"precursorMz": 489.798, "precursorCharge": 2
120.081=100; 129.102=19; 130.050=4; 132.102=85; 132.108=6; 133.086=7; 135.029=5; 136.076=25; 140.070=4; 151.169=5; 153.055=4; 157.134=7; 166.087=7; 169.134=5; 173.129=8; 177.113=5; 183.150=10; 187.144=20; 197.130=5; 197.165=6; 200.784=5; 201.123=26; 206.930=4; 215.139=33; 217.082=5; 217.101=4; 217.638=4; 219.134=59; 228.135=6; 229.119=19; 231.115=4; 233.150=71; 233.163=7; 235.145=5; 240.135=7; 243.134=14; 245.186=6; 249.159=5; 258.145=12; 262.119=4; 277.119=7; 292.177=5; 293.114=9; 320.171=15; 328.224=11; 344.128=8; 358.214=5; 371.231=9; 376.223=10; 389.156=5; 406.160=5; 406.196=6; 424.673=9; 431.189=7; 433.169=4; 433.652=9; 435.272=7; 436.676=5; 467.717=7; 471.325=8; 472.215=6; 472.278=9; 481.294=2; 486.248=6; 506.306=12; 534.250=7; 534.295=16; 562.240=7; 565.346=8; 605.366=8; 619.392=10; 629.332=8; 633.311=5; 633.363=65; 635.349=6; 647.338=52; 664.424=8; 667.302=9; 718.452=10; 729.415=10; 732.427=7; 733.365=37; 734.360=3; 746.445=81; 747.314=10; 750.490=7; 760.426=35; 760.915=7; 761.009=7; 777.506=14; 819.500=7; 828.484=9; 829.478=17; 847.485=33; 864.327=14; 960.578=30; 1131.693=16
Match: KEYLVLTL
How sure: good
Mods: none; Molecular formula: C47H79N9O13; Calculated monoisotopic mass: 977.5797 Da; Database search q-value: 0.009; Source protein: Phosphatidylinositol 3,4,5-trisphosphate 3-phosphatase and dual-specificity protein phosphatase PTEN (PTEN, P60484); Species: Homo sapiens
Fragment assignments:
  132.102 y1 +L
  233.150 y2 +T
  258.145 b2 +KE
  534.295 b4 +YL
  633.363 b5 +V
  746.445 b6 +L
  847.485 b7 +T
  215.139 y2-H2O
  328.224 y3-H2O
  240.135 b2-H2O
  729.415 b6-NH3
  829.478 b7-H2O
  605.366 a5
  718.452 a6
  819.500 a7
  376.223 int(YLV)
  406.196 int(EYL)
  136.076 imm. Y

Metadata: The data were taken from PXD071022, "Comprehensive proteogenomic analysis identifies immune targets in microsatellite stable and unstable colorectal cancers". The sample was obtained from Homo sapiens. The sample: material: primary tumor tissue (large intestine); clinical group: colorectal adenocarcinoma; extract: HLA class I peptides (W6/32 immunoprecipitation). Which protease was used? None; the peptides were measured undigested. Data were collected on Orbitrap Ascend.